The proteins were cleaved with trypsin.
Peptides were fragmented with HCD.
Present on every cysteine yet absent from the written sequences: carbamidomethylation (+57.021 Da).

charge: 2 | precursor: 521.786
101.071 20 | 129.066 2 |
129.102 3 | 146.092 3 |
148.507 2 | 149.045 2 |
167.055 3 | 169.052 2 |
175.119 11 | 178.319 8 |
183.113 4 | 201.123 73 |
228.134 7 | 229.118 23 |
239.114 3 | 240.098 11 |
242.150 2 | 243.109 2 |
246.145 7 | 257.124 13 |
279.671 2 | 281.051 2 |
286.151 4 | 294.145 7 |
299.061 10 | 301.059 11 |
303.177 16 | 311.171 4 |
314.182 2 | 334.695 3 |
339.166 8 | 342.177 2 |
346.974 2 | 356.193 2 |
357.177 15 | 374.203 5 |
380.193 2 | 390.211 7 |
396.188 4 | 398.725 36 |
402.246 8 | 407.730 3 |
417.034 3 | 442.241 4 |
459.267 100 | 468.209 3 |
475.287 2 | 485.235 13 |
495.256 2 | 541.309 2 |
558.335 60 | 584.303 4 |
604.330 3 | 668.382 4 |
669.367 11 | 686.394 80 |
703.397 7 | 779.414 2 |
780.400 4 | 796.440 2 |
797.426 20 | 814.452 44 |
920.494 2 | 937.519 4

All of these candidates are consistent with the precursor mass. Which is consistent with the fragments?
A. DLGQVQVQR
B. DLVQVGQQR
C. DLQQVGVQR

Answer: C, DLQQVGVQR.

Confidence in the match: 99%
Ions assigned: 101.071 -> Q immonium; 175.119 -> y1; 201.123 -> a2; 228.134 -> internal-QV; 229.118 -> b2; 242.150 -> internal-LQ; 257.124 -> internal-QQ; 279.671 -> y5^2; 286.151 -> y2-NH3; 303.177 -> y2; 339.166 -> b3-H2O; 356.193 -> internal-QQV; 357.177 -> b3; 402.246 -> y3; 407.730 -> y7^2; 442.241 -> y4-NH3; 459.267 -> y4; 468.209 -> b4-NH3; 485.235 -> b4; 541.309 -> y5-NH3; 558.335 -> y5; 584.303 -> b5; 669.367 -> y6-NH3; 686.394 -> y6; 797.426 -> y7-NH3; 814.452 -> y7